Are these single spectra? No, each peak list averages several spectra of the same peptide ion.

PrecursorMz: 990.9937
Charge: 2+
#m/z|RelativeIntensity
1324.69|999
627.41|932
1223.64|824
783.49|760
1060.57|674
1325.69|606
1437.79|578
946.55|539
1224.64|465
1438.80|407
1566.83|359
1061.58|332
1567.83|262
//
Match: TTVLELTYNYGVTEYSK
ID confidence: very strong, 99%
Mods: none
Elemental formula: C90H137N19O31
Monoisotopic mass: 1979.9728 Da
Bond coverage: 8 of 16
Order taken from the database: T1-L4, G11-V12, T13-K17
Matched peaks:
y5	627.41
y7	783.49
y8	946.55
y9	1060.57
y9+i	1061.58
y10	1223.64
y10+i	1224.64
y11	1324.69
y11+i	1325.69
y12	1437.79
y12+i	1438.80
y13	1566.83

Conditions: The sample material stems from Zea mays. Frag. method: HCD. The fragment scans are low resolution (about ±0.5 m/z).